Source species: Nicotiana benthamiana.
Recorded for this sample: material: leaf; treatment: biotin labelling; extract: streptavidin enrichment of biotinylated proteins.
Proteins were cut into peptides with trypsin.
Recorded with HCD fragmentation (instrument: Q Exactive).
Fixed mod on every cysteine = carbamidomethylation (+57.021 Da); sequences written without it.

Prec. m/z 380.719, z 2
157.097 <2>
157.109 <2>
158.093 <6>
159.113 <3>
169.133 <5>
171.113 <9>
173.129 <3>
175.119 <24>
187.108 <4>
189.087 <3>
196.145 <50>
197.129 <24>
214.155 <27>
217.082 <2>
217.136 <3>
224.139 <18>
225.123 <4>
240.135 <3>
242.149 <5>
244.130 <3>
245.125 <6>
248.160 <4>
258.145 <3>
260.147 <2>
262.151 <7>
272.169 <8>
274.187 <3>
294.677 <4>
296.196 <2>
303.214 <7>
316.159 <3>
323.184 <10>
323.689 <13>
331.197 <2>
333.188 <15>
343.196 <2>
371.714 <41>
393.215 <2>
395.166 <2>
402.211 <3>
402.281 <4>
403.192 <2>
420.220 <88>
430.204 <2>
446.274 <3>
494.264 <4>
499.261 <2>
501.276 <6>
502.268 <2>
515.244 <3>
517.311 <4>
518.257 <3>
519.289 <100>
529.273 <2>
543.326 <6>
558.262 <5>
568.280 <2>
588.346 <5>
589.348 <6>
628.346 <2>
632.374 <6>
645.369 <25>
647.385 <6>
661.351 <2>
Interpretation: QIVSASR (99%)
Mods: none
Chemical formula: C31H57N11O11
Calculated mass: 759.4239 Da
Cleavages seen: 6 of 6
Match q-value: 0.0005
Neutral mass: 759.423 Da
Ions assigned:
* 175.119 = y1+
* 262.151 = y2+
* 333.188 = y3+
* 420.220 = y4+
* 519.289 = y5+
* 260.147 = y5++
* 632.374 = y6+
* 242.149 = b2+
* 157.109 = y1-H2O+
* 158.093 = y1-NH3+
* 245.125 = y2-NH3+
* 316.159 = y3-NH3+
* 402.211 = y4-H2O+
* 403.192 = y4-NH3+
* 501.276 = y5-H2O+
* 224.139 = b2-H2O+
* 225.123 = b2-NH3+
* 214.155 = a2+
* 371.714 = precursor-H2O++
* 159.113 = int VS-CO
* 187.108 = int VS
* 240.135 = int VSA-H2O
* 258.145 = int VSA
Probably co-isolated: LGADKVR, 2+, precursor 379.73. Ions: b2+ 171.113, y2+ 274.187, y3+ 402.281, y4+ 517.311, y5+ 588.346, y6+ 645.369